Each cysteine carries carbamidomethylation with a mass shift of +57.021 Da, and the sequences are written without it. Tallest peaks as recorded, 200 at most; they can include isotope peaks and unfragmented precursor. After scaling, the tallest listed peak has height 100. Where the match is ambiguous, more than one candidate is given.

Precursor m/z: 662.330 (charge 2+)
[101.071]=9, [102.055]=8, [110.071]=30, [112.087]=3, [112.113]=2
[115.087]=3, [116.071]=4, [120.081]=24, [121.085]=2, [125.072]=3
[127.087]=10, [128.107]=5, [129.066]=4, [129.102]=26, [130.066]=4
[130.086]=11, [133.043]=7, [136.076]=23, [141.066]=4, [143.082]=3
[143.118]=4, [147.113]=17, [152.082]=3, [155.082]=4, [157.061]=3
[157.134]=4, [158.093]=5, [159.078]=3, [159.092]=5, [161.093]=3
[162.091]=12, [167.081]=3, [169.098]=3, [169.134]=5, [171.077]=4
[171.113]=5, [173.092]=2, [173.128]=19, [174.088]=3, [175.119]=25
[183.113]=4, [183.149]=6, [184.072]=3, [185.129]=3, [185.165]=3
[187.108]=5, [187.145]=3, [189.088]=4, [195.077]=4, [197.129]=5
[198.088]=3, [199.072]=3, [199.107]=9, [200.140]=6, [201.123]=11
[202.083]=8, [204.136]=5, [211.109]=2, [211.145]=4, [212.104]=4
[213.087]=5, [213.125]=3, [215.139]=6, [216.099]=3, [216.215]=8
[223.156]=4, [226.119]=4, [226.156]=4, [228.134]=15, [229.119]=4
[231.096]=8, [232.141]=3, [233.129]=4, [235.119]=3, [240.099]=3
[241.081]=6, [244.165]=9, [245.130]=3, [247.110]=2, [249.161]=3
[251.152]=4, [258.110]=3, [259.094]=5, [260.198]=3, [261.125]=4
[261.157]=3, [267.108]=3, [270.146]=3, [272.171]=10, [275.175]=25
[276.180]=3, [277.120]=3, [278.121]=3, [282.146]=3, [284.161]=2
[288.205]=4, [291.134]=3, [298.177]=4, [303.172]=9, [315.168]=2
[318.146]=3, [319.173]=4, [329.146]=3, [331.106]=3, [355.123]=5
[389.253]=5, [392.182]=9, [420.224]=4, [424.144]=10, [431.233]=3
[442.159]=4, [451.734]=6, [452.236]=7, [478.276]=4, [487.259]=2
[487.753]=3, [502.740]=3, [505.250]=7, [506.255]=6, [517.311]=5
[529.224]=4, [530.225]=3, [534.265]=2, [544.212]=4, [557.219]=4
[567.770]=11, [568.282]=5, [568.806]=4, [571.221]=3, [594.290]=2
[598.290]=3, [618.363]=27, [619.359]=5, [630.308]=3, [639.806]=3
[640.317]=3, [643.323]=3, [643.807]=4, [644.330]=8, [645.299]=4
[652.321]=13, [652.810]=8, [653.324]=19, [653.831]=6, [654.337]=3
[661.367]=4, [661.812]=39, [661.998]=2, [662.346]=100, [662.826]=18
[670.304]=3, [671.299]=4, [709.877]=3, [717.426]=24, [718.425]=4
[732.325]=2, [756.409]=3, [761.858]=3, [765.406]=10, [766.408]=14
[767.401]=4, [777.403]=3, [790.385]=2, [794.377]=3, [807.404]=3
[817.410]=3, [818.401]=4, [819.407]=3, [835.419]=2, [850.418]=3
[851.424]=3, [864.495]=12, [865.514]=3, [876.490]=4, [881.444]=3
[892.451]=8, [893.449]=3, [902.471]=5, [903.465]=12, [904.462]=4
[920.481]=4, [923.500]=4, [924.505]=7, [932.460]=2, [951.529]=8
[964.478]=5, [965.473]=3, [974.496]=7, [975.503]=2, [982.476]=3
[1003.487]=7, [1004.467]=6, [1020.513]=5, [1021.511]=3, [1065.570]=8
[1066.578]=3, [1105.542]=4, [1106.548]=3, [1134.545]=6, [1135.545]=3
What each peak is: 175.119 y1 +R; 288.205 y2 +L; 389.253 y3 +T; 517.311 y4 +Q; 618.363 y5 +T; 717.426 y6 +V; 864.495 y7 +F; 951.529 y8 +S; 1065.570 y9 +N; 259.094 b2 +EE; 158.093 y1-NH3; 241.081 b2-H2O; 355.123 b3-H2O; 442.159 b4-H2O; 102.055 a1; 231.096 a2; 653.324 prec-H2O^2; 101.071 immonium Q; 112.087 immonium R-NH3; 120.081 immonium F; 121.085 immonium F isotope; 653.831 prec-H2O^2 isotope; 654.337 prec-H2O^2 2nd isotope; 718.425 y6 isotope; 1066.578 y9 isotope
Sequences that fit:
- EENSFVTQTLR - 0.99
Modified residues: none
Elemental formula: C56H90N16O21
Order taken from the database: none

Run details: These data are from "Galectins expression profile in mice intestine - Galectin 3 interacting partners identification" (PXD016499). The sample comes from Mus musculus. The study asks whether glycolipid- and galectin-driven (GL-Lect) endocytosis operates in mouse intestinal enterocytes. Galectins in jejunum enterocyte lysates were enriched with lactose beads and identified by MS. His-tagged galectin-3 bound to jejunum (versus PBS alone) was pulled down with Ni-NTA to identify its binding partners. The sample: strain: C57BL/6; material: jejunum enterocytes. Protease for the digest: trypsin. Acquired with HCD fragmentation.